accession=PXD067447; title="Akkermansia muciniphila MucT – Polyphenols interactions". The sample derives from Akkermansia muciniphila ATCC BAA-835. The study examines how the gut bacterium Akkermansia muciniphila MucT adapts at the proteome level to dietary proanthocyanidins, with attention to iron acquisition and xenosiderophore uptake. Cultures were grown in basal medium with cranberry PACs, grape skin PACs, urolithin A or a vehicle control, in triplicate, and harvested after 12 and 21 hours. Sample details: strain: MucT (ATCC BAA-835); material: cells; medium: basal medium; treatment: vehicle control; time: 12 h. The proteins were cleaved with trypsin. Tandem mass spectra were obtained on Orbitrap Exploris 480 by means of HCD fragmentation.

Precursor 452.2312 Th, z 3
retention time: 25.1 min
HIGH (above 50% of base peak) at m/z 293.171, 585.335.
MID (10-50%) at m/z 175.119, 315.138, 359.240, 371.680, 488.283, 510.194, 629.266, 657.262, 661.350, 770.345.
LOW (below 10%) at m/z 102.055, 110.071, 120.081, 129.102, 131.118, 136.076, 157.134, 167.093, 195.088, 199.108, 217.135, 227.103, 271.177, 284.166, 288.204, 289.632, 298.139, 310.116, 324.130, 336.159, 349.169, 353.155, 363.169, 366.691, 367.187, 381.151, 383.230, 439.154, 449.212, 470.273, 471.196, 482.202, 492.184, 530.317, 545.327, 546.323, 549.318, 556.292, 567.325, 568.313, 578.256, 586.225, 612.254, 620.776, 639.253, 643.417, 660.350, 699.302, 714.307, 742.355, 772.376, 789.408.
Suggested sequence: ADGHEFIPEAIR [almost certain, 99%]
Mods: none
Error: +3.0 ppm
From protein: UDP-N-acetylmuramoyl-L-alanyl-D-glutamate--2,6-diaminopimelate ligase (murE, B2UPL3)
Residues: 47-58
Measured neutral mass: 1353.672 Da
Stretches of unproven order: A1-G3
Peak assignments: y5+ (585.335); y5++ (293.171); b6+ (657.262); y4+ (488.283); y3+ (359.240); b5+ (510.194); y1+ (175.119); a6+ (629.266); b7+ (770.345); F immonium (120.081); int(PE-CO) (199.108); int(PE) (227.103); int(PEA) (298.139); b4+ (381.151); H immonium (110.071); y4-H2O+ (470.273); b6-H2O+ (639.253); int(GHE) (324.130); y5-NH3+ (568.313); a7+ (742.355); a4+ (353.155); int(DGHE) (439.154); a5+ (482.202); int(GH) (195.088); y2+ (288.204); E immonium (102.055); y5-H2O++ (284.166); b5-H2O+ (492.184); int(GHEF) (471.196); y9++ (556.292); y2-NH3+ (271.177); y5-H2O+ (567.325); int(GH-CO) (167.093); int(DGH) (310.116)